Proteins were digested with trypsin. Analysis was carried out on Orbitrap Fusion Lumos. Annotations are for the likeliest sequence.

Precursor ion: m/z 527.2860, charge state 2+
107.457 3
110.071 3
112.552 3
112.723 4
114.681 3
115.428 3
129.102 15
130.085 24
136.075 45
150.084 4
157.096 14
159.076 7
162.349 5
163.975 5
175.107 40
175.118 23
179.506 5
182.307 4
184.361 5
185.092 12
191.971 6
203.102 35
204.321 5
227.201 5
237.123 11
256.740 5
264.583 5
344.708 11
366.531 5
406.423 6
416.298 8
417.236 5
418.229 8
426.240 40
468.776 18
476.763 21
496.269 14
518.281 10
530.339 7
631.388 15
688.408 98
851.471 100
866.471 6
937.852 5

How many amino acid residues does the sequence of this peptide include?
9 residues in total.

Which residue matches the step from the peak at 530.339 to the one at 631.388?
A residue mass of 101.048, that of threonine (T), matches the observed gap of 101.049.

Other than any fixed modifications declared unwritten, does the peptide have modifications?
No modification to report.

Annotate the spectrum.
m/z 175.118: y1
m/z 416.298: y3
m/z 530.339: y4
m/z 631.388: y5
m/z 688.408: y6
m/z 344.708: y6^2
m/z 851.471: y7
m/z 426.240: y7^2
m/z 476.763: y8^2
m/z 203.102: b2
m/z 417.236: y7-H2O^2
m/z 185.092: b2-H2O
m/z 175.107: a2
m/z 518.281: precursor-H2O^2
m/z 159.076: int(GT)
m/z 136.075: Imm-Y

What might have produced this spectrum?
TTYGTNKIR - 0.99

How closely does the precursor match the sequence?
m/z (calc) = 527.2880; error = -3.8 ppm.

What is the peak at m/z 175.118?
The ion y1 gives the peak at m/z 175.118; it corresponds to the last residue (R), charge 1+.